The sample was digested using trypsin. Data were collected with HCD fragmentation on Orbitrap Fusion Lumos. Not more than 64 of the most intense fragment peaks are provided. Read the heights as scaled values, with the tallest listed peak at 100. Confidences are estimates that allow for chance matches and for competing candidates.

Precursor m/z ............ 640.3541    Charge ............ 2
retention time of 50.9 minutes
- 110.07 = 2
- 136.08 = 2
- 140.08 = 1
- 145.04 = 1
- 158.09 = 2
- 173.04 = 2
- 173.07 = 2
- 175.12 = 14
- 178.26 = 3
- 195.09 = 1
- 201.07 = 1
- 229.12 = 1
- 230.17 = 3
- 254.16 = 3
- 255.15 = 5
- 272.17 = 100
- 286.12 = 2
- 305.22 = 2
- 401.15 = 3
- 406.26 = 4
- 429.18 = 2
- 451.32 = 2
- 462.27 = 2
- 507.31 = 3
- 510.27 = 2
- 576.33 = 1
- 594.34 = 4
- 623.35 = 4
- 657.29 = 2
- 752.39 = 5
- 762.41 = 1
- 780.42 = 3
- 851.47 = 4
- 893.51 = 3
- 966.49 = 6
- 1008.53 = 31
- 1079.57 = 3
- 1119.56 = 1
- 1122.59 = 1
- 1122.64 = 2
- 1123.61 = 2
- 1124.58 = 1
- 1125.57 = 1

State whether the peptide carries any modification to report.
Yes, the following: a TMTpro tag on the N-terminus.

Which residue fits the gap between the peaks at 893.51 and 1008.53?
Observed difference: 115.02. Matching residue: aspartate (D). Residue mass: 115.03.

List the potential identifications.
[TMTpro]-TTSWLDPR
Probability correct: 0.95
Other contenders: [TMTpro]-TTSWIDPR (0.05)

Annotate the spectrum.
175.12 y1 | 272.17 y2 | 406.26 b1 | 507.31 b2 | 594.34 b3 | 780.42 b4 | 893.51 b5 | 1008.53 b6 | 158.09 y1-NH3 | 254.16 y2-H2O | 255.15 y2-NH3 | 576.33 b3-H2O | 762.41 b4-H2O | 229.12 internal-LD | 305.22 whole tag

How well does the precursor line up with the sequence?
Error +3.4 ppm vs. calculated m/z 640.3519.

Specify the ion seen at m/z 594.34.
mz=594.34; ion=b3; description=the first 3 residues (TTS), charge 1+